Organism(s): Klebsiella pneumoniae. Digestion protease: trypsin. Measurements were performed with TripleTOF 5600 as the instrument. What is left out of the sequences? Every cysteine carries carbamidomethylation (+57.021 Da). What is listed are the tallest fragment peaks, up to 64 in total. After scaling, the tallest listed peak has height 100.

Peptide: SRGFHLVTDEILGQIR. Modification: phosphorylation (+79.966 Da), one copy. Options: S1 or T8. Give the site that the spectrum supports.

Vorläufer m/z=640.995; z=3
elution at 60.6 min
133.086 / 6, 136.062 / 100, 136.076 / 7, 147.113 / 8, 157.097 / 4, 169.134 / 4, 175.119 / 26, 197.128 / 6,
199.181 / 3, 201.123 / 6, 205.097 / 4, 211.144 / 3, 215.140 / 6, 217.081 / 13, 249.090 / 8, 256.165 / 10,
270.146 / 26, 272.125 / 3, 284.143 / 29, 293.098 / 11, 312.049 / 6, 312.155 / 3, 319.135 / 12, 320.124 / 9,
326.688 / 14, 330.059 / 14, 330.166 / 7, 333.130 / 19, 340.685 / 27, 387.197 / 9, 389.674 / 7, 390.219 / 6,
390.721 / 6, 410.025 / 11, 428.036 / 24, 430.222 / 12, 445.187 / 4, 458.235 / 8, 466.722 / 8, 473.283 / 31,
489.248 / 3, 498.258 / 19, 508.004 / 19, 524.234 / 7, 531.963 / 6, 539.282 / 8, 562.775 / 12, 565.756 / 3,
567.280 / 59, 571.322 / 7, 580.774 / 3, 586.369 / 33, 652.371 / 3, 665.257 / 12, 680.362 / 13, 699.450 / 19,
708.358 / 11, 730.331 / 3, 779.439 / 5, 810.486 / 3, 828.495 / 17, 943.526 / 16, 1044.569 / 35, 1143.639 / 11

The modified site is S1, giving S(+79.97)RGFHLVTDEILGQIR. Ion(s) b(5)²⁺ at 333.130, b(5) at 665.257 and y(9) at 1044.569: match for S1, no match for T8.

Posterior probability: 99%
Ions assigned: 175.119 = y(1), 473.283 = y(4), 586.369 = y(5), 699.450 = y(6), 828.495 = y(7), 943.526 = y(8), 1044.569 = y(9), 1143.639 = y(10), 665.257 = b(5), 333.130 = b(5)²⁺, 389.674 = b(6)²⁺, 810.486 = y(7)-H2O, 430.222 = b(4)-H3PO4, 567.280 = b(5)-H3PO4, 284.143 = b(5)-H3PO4²⁺, 680.362 = b(6)-H3PO4, 340.685 = b(6)-H3PO4²⁺, 779.439 = b(7)-H3PO4, 390.219 = b(7)-H3PO4²⁺, 498.258 = b(9)-H3PO4²⁺, 562.775 = b(10)-H3PO4²⁺, 201.123 = int VT, 205.097 = int GF, 217.081 = int TD